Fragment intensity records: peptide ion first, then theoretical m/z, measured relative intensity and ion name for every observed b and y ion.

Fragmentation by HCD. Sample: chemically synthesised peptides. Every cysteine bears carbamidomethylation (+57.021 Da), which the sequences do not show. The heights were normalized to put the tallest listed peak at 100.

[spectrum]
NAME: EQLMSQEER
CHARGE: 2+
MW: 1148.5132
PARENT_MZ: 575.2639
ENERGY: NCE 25
      m/z INTENSITY annotation
  175.119         5        y1
  258.108        26        b2
  304.162         8        y2
  371.193        12        b3
  390.171         5      y6^2
  433.204        12        y3
  446.713        12      y7^2
  502.233         3        b4
  510.743         2      y8^2
  561.263        18        y4
  648.295       100        y5
  779.335        57        y6
  892.419        47        y7

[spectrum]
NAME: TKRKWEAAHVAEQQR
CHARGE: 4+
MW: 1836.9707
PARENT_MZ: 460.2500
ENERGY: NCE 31
      m/z INTENSITY annotation
  175.119         8        y1
  257.677         2      b4^2
  303.178         4        y2
  316.162         2      y5^2
  350.716         3      b5^2
  365.696         3      y6^2
  370.205        15      b9^3
  403.228         4     b10^3
  415.238         2      b6^2
  426.907         4     b11^3
  431.236        14        y3
  434.225         4      y7^2
  450.756         1      b7^2
  469.921         3     b12^3
  486.275        13      b8^2
  505.262         4      y9^2
  514.346         2        b4
  536.950         5     y13^3
  554.804       100      b9^2
  560.279        34        y4
  569.784         4     y10^2
  579.648         5     y14^3
  604.338         5     b10^2
  631.316        53        y5
  639.857         2     b11^2
  704.378         1     b12^2
  730.384         7        y6
  971.542         2        b8

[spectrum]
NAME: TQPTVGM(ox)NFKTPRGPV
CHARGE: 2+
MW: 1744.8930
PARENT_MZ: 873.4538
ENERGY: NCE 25
      m/z INTENSITY annotation
  230.114        15        b2
  525.314        15        y5
  626.362         7        y6
  758.901       100     y14^2
 1219.625         7       y11
 1516.794         7       y14

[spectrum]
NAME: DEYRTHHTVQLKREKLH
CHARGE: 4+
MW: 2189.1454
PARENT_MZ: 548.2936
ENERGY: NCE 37
      m/z INTENSITY annotation
  156.077       100        y1
  228.138         1      y5^3
  245.077         6        b2
  269.161         7        y2
  397.256         2        y3
  401.678         3      b6^2
  463.609        18     y11^3
  470.207         8      b7^2
  509.295         3     y12^3
  520.731         8      b8^2
  526.322         6      y8^2
  564.241         4        b4
  570.265         2      b9^2
  575.856        12      y9^2
  626.380        31     y10^2
  641.338         7     b15^3
  649.366         6     y15^3
  665.289         5        b5
  679.033         6     b16^3
  682.399         3        y5
  694.910         9     y11^2
  802.348        52        b6
  810.494         3        y6
  923.578         4        y7
  961.503         2     b15^2
 1051.637         3        y8

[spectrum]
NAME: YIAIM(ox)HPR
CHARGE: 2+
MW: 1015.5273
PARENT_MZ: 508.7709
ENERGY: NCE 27
      m/z INTENSITY annotation
  175.119         1        y1
  272.172        14        y2
  277.155        26        b2
  278.637         1      y4^2
  335.179         4      y5^2
  348.192        13        b3
  370.697        39      y6^2
  409.231         8        y3
  427.239        14      y7^2
  461.276         2        b4
  556.266        18        y4
  669.350        18        y5
  740.387       100        y6
  745.370         3        b6
  853.471         5        y7

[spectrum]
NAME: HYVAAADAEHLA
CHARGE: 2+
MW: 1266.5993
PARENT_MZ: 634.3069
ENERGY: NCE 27
      m/z INTENSITY annotation
  301.130        61        b2
  340.198        16        y3
  400.198        17        b3
  471.235        10        b4
  533.241       100     b10^2
  540.278        11        y5
  542.272         6        b5
  589.783        31     b11^2
  613.309         7        b6
  726.342         8        y7
  797.379         7        y8
  868.416        23        y9
  928.416        35        b9
  967.484        50       y10
 1130.548        19       y11

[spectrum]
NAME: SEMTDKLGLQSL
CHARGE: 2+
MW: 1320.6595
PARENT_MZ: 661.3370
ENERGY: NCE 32
      m/z INTENSITY annotation
  132.102        26        y1
  217.082       100        b2
  219.134        54        y2
  347.193         6        y3
  348.122        11        b3
  449.170         4        b4
  564.197         5        b5
  630.382         3        y6
  692.292         3        b6
  758.477        11        y7
  805.376        12        b7
  862.398        15        b8
  873.504        22        y8
  974.552        43        y9
  975.482        24        b9
 1103.540         9       b10
 1105.592        33       y10
 1190.572         3       b11

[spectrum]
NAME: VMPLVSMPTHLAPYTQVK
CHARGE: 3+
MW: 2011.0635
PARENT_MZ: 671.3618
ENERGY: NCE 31
      m/z INTENSITY annotation
  147.113        16        y1
  231.116        31        b2
  246.181        15        y2
  328.169         4        b3
  368.205         6      y6^2
  374.240         7        y3
  441.253         3        b4
  475.287        12        y4
  528.795        18      y9^2
  540.321         1        b5
  579.319         4     y10^2
  627.846        60     y11^2
  638.351         5        y5
  639.341         3     b12^2
  693.366        20     y12^2
  735.404        81        y6
  736.882        56     y13^2
  769.399         4     b14^2
  786.416       100     y14^2
  806.441        56        y7
  842.958        35     y15^2
  891.485        49     y16^2
  919.525        25        y8
 1056.584         8        y9
 1157.631         5       y10
 1254.684        34       y11
 1385.725         2       y12
 1472.757         6       y13
 1537.791         1       b14
 1571.825         1       y14

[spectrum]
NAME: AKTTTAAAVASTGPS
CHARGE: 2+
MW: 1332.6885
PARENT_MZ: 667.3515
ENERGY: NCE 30
      m/z INTENSITY annotation
  200.139         3        b2
  203.103       100        y2
  260.124        40        y3
  301.187         2        b3
  361.172        16        y4
  408.235         2      b9^2
  448.204        10        y5
  503.282         2        b5
  519.241        12        y6
  574.320         5        b6
  618.309         6        y7
  645.357         8        b7
  689.346         2        y8
  716.394        12        b8
  760.384         1        y9
  815.462        18        b9
  886.499        14       b10
  973.531         7       b11
 1074.579         5       b12
 1131.600        13       b13

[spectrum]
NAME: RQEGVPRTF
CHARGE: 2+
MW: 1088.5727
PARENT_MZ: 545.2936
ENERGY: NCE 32
      m/z INTENSITY annotation
  166.086        17        y1
  267.134        18        y2
  285.167         5        b2
  412.230        66      b7^2
  414.210        25        b3
  462.754        19      b8^2
  471.231         7        b4
  520.288        22        y4
  570.299       100        b5
  667.352         3        b6
  676.378        43        y6
  805.420        25        y7
  933.479        44        y8

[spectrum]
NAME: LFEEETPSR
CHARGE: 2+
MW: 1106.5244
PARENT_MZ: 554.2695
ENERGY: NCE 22
      m/z INTENSITY annotation
  175.119         4        y1
  261.160        64        b2
  359.204        26        y3
  390.202        16        b3
  424.193         9      y7^2
  460.251        22        y4
  497.727        19      y8^2
  519.245         8        b4
  589.294        23        y5
  648.288         6        b5
  718.337        36        y6
  749.335         4        b6
  847.379       100        y7
  994.448        11        y8

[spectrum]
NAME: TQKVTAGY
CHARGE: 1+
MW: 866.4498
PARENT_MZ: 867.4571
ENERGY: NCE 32
      m/z INTENSITY annotation
  182.081         1        y1
  230.114        71        b2
  239.103         5        y2
  310.140         2        y3
  358.208        30        b3
  411.187         4        y4
  457.277       100        b4
  558.325        23        b5
  629.362        25        b6
  638.351        26        y6
  686.383         7        b7

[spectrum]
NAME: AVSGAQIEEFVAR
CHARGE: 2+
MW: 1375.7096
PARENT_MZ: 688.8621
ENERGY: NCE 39
      m/z INTENSITY annotation
  171.113        73        b2
  175.119        56        y1
  246.156        31        y2
  258.145        12        b3
  315.166        10        b4
  345.224        20        y3
  386.203         9        b5
  492.293        55        y4
  514.262         4        b6
  621.336        54        y5
  750.378       100        y6
  863.462        83        y7
  991.521        38        y8
 1062.558        17        y9
 1119.579        31       y10
 1206.611        73       y11